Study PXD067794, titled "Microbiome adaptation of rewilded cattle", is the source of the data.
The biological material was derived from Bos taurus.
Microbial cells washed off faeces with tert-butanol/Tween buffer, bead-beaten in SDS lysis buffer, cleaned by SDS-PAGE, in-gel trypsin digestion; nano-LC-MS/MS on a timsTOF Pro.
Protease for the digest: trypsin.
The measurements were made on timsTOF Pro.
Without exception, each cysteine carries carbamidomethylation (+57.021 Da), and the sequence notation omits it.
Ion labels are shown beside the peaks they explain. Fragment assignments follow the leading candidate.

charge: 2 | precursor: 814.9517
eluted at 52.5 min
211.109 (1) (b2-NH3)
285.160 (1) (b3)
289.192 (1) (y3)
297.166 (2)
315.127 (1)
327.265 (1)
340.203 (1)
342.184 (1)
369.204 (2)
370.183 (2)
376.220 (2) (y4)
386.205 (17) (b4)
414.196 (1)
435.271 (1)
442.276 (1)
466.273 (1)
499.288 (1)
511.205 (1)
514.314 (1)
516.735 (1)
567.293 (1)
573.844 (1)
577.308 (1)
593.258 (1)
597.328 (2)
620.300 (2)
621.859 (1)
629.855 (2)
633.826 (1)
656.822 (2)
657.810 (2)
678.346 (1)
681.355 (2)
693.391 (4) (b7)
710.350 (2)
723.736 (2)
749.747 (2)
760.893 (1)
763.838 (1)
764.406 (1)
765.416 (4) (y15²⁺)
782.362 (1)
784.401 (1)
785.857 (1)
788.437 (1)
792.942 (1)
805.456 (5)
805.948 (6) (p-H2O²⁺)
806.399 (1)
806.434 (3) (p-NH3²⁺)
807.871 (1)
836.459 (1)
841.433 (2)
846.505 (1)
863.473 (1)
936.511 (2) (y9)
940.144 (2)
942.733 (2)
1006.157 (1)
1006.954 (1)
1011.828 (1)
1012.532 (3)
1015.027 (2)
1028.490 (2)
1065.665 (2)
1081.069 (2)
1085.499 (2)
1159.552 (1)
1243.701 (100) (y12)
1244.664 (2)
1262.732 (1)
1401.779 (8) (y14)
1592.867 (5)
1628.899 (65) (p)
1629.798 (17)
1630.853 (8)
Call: VQGTPPIQSVVFSAAK
Confidence: 0.90
Lower-ranked matches: -
Modifications: none | Formula: C74H121N19O22 | Monoisotopic mass: 1627.8934 Da | Error: -2.8 ppm | Matched intensity: 64% | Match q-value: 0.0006